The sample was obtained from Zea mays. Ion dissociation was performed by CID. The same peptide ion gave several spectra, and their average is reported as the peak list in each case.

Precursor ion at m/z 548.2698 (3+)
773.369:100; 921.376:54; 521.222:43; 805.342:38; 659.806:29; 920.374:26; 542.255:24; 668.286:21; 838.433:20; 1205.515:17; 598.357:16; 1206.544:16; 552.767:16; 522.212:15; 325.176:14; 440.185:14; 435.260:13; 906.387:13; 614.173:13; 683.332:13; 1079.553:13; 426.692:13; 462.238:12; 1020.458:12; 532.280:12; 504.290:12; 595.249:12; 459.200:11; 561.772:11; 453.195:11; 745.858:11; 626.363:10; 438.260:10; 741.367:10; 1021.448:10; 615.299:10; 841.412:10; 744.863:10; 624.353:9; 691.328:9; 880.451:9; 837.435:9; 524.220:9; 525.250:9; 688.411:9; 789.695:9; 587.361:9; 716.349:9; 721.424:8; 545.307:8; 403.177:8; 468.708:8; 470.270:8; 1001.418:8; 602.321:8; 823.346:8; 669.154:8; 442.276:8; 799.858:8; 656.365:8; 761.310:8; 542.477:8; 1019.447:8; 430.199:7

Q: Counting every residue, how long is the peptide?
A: 13 residues in total.

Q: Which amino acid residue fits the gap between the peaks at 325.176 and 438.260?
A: The residue matching the gap of 113.084 is leucine or isoleucine (L/I), residue mass 113.084.

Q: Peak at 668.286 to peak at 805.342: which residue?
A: Gap: 137.056 | Match: histidine (H) | Residue mass: 137.059

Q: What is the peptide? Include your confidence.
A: {"PGGLLWVDHFWC(+57.02)R": "confident, 99%"}

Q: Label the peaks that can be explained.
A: y12²⁺ = 773.369, y3 = 521.222, y5 = 805.342, y9²⁺ = 659.806, y6 = 920.374, precursor-H2O³⁺ = 542.255, y4 = 668.286, b8 = 838.433, y8 = 1205.515, b10-H2O²⁺ = 552.767, b4 = 325.176, b10²⁺ = 561.772, b5 = 438.260, y11²⁺ = 744.863, b6 = 624.353, y10²⁺ = 716.349, y5²⁺ = 403.177, internal GLLW = 470.270, y7-H2O = 1001.418, y7 = 1019.447